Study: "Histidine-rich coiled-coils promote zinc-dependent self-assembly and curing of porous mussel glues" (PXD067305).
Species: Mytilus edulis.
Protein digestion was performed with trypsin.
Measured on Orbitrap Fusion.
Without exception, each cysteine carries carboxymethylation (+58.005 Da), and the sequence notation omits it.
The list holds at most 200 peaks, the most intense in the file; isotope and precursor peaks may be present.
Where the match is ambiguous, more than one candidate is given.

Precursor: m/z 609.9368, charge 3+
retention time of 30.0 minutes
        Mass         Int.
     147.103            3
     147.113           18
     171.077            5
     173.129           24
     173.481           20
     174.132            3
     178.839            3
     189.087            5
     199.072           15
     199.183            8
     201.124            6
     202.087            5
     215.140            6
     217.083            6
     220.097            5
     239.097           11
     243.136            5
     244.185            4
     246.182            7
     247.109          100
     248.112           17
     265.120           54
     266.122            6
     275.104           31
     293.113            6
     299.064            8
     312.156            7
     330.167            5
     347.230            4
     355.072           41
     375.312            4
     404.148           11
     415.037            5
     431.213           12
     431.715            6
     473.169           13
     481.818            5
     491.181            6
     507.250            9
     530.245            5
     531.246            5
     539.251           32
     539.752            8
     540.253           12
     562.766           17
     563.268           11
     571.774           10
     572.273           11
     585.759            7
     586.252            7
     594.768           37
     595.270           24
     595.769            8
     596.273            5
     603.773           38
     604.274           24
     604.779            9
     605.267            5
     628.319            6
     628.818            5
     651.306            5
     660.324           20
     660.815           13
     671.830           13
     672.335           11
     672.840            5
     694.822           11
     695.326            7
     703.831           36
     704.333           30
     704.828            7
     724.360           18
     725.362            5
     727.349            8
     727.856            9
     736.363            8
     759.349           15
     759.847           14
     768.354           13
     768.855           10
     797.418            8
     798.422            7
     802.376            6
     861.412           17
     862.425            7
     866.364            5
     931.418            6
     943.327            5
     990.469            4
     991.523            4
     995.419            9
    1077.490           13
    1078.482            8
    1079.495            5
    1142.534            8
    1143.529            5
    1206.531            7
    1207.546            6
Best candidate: EYESIQ[Deamidated]SEHTM[Oxidation]ETVK
Certainty: 99%
Other contenders: none
PTMs: deamidation on Q6 and oxidation on M11
Molecular formula: C76H118N18O32S
Calculated monoisotopic mass: 1826.7880 Da
Explained intensity: 64%
Bonds covered: 12 of 14
Protein match: Uncharacterized protein (MEDL_48358, A0A8S3TQ41)
Organism: Mytilus edulis
Observed mass: 1826.789 Da
Assignments:
| m/z | ion |
|---|---|
| 265.120 | a(2) |
| 603.773 | y(10)++ |
| 594.768 | y(10)-H2O++ |
| 703.831 | y(12)++ |
| 539.251 | y(9)++ |
| 275.104 | b(2)-H2O |
| 704.333 | y(12)++ iso1 |
| 173.129 | internal SI-CO |
| 595.270 | y(10)-H2O++ iso1 |
| 604.274 | y(10)++ iso1 |
| 660.324 | y(11)++ |
| 147.113 | y(1) |
| 724.360 | y(6) |
| 861.412 | y(7) |
| 759.349 | y(13)-H2O++ |
| 199.072 | internal ES-H2O |
| 759.847 | y(13)-H2O++ iso1 |
| 1077.490 | y(9) |
| 671.830 | y(12)-CH4SO++ |
| 768.354 | y(13)++ |
| 431.213 | y(7)++ |
| 672.335 | y(12)-CH4SO++ iso1 |
| 572.273 | y(10)-CH4SO++ iso1 |
| 694.822 | y(12)-H2O++ |
| 404.148 | b(3)-H2O |
| 768.855 | y(13)++ iso1 |
| 571.774 | y(10)-CH4SO++ |
| 507.250 | y(9)-CH4SO++ |
| 604.779 | y(10)++ iso2 |
| 797.418 | y(7)-CH4SO |
| 539.752 | y(9)++ iso1 |
| 1142.534 | y(10)-CH4SO |
| 595.769 | y(10)-H2O++ iso2 |
| 246.182 | y(2) |
| 695.326 | y(12)-H2O++ iso1 |
| 798.422 | y(7)-CH4SO iso1 |
| 312.156 | y(5)++ |
| 1206.531 | y(10) |
| 266.122 | a(2) iso1 |
| 201.124 | internal SI |
| 293.113 | b(2) |
| 217.083 | internal ES |
| 628.319 | y(11)-CH4SO++ |
| 491.181 | b(4)-H2O |
| 431.715 | y(7)++ iso1 |
| 215.140 | internal IQ[Deamidated]-CO |
| 672.840 | y(12)-CH4SO++ iso2 |
| 1143.529 | y(10)-CH4SO iso1 |
| 628.818 | y(11)-CH4SO++ iso1 |
| 651.306 | y(11)-H2O++ |
| 330.167 | internal ESI |
| 725.362 | y(6) iso1 |
| 189.087 | internal ES-CO |
| 243.136 | internal IQ[Deamidated] |
| 596.273 | y(10)-H2O++ iso3 |
| 530.245 | y(9)-H2O++ |
| 990.469 | y(8) |
| 347.230 | y(3) |
| 174.132 | internal SI-CO iso1 |